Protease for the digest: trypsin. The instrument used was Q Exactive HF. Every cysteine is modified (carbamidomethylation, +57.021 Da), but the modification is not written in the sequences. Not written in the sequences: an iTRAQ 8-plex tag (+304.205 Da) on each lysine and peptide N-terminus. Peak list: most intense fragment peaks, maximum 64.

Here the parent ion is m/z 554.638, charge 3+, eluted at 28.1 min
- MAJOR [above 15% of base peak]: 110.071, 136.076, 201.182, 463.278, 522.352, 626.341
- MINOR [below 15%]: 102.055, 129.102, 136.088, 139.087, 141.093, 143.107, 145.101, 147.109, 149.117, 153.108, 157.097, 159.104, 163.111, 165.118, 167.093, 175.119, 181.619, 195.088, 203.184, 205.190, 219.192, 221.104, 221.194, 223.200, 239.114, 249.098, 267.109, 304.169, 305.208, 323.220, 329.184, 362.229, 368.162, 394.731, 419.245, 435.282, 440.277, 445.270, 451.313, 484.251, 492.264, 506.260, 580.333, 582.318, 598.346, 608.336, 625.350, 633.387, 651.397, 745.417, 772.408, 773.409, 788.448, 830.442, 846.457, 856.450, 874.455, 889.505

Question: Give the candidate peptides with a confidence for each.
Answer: GTYFTHEAK (confident, 99%)

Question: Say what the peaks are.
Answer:
| m/z | ion |
|---|---|
| 451.313 | y1 |
| 522.352 | y2 |
| 651.397 | y3 |
| 788.448 | y4 |
| 394.731 | y4²⁺ |
| 889.505 | y5 |
| 362.229 | b1 |
| 463.278 | b2 |
| 626.341 | b3 |
| 773.409 | b4 |
| 874.455 | b5 |
| 506.260 | b6²⁺ |
| 633.387 | y3-H2O |
| 445.270 | b2-H2O |
| 608.336 | b3-H2O |
| 856.450 | b5-H2O |
| 435.282 | a2 |
| 598.346 | a3 |
| 745.417 | a4 |
| 846.457 | a5 |
| 221.104 | internal-TH-H2O |
| 239.114 | internal-TH |
| 249.098 | internal-HE-H2O |
| 267.109 | internal-HE |
| 102.055 | Imm-E |
| 110.071 | Imm-H |
| 136.076 | Imm-Y |
| 305.208 | intact tag |